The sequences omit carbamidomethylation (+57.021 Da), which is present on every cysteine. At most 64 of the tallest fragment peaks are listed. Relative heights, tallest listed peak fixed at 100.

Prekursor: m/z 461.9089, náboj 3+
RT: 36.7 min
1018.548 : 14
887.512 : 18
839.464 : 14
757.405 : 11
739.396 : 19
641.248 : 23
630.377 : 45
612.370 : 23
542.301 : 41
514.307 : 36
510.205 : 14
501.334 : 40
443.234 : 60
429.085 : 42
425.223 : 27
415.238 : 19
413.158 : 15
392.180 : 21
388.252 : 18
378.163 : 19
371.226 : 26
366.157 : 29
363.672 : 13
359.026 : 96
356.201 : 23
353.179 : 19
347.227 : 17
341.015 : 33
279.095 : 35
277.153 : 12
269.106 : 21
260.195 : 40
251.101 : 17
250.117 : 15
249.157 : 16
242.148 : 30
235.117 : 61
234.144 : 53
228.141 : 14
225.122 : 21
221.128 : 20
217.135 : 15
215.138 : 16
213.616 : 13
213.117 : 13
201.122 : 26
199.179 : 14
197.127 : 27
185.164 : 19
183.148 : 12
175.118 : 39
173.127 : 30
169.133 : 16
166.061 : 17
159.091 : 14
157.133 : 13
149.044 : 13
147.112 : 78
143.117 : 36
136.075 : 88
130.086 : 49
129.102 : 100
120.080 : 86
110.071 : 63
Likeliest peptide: MPHMSGLELQLK
Confidence in the match: very strong, 99%
Lower-ranked matches: n/a
Formula: C60H102N16O17S2; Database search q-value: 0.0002; Observed mass: 1382.705 Da
Matched peaks: 129.102 is y1-H2O, 147.112 is y1, 110.071 is immonium H, 130.086 is y1-NH3, 630.377 is y5, 501.334 is y4, 260.195 is y2, 366.157 is b3, 371.226 is y3-NH3, 641.248 is b6, 612.370 is y5-H2O, 388.252 is y3, 887.512 is y8, 413.158 is int. HMSG, 510.205 is int. PHMSG, 1018.548 is y9

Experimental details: Sample details: organism: human gut metagenome; material: feces (ex vivo cultured gut microbiota). Protein digestion was performed with trypsin. Spectra from Orbitrap Exploris 480, fragmentation method HCD.